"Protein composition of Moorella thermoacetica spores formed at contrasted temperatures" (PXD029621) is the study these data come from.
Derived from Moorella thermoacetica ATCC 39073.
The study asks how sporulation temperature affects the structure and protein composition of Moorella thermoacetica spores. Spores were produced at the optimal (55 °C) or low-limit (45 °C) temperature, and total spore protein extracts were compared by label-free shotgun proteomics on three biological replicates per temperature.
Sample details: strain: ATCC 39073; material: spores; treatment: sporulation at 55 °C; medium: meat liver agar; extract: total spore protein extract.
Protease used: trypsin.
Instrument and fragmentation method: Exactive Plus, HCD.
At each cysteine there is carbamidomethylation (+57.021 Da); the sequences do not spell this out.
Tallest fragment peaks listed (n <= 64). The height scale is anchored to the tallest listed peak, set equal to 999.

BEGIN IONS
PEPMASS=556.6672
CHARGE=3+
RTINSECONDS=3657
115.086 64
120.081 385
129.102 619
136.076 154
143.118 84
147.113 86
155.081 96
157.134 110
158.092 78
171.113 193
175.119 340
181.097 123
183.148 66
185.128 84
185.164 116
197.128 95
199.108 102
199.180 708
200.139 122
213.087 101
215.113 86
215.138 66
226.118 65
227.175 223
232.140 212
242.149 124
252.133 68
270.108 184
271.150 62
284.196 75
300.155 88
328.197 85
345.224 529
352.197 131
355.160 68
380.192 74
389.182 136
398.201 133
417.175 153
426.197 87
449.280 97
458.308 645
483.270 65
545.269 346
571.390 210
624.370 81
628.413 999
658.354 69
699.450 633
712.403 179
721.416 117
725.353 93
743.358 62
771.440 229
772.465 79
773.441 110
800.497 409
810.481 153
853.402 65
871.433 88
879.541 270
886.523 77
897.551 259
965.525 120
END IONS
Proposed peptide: IIKGPDFPTAGLIIGR (0.99)
Molecular formula: C78H130N20O20 | Calculated monoisotopic mass: 1666.9770 Da | Matched intensity: 69% | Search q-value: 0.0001 | Order not shown by the fragments: K3-D6
Assigned peaks:
Imm-F	120.081
int. GL-CO	143.118
int. GP	155.081
y1-NH3	158.092
int. GL	171.113
y1	175.119
int. PT-H2O	181.097
int. PT	199.108
a2	199.180
int. PD	213.087
y2-NH3	215.113
b2	227.175
y2	232.140
int. AGL	242.149
int. GPD	270.108
int. GLI	284.196
y3-NH3	328.197
y3	345.224
int. KGPD	398.201
int. GPDF	417.175
y9++	449.280
y4	458.308
y5	571.390
b6	624.370
y6	628.413
y7	699.450
y14-H2O++	712.403
y14++	721.416
b7	771.440
y8	800.497
y9-H2O	879.541
y9	897.551